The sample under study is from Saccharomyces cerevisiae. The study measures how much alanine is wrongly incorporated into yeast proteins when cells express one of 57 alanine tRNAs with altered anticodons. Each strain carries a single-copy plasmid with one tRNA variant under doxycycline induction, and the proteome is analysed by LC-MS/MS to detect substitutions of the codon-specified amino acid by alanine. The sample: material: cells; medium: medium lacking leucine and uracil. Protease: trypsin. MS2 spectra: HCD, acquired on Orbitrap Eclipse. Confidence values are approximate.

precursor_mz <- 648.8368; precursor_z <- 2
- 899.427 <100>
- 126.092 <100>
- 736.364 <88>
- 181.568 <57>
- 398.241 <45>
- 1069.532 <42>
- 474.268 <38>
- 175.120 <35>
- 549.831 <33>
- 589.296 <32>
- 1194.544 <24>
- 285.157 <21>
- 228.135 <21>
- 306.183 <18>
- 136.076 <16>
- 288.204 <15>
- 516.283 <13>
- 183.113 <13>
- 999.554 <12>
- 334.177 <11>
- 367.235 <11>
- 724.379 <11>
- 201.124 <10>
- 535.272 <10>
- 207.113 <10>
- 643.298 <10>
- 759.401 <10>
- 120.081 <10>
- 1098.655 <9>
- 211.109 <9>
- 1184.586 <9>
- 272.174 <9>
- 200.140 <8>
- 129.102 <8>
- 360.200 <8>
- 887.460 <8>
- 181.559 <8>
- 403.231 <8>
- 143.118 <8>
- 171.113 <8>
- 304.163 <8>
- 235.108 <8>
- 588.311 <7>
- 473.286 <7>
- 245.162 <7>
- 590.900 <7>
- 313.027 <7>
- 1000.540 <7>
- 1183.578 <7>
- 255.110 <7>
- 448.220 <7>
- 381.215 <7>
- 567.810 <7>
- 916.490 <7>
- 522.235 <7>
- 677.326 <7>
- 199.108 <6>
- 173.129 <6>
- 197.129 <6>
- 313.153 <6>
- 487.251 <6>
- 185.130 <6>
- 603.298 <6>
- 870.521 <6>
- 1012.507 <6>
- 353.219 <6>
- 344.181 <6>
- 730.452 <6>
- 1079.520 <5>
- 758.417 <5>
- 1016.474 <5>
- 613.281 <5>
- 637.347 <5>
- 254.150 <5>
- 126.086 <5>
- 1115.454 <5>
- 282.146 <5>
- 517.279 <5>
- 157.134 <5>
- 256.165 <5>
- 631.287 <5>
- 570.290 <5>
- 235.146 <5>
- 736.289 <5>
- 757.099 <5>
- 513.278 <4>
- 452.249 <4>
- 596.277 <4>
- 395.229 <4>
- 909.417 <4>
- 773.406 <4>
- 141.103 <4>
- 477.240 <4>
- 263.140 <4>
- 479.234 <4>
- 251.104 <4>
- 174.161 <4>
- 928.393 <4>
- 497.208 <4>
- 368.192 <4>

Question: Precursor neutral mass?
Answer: 1295.659 Da, i.e. (m/z − 1.00728) × 2.

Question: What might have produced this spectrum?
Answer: {"LNK(ac)YFDAVER": "confident, 99%"}

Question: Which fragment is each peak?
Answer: {"120.08": "imm(F)", "126.09": "imm(K(ac)-17)", "136.08": "imm(Y)", "143.12": "imm(K(ac))", "175.12": "y1", "200.14": "a2", "211.11": "b2-17", "228.14": "b2", "304.16": "y2", "381.22": "b3-17", "398.24": "b3", "403.23": "y3", "448.22": "internal-NK(ac)Y", "474.27": "y4", "497.21": "internal-YFDA", "535.27": "y8^2+", "589.30": "y5", "596.28": "internal-K(ac)YFD", "736.36": "y6", "899.43": "y7", "1069.53": "y8", "1183.58": "y9", "1184.59": "y9 13C"}

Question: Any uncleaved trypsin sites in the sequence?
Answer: Zero.

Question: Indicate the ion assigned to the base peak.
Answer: The ion y7 gives the peak at m/z 899.427; it corresponds to the last 7 residues (YFDAVER), charge 1+.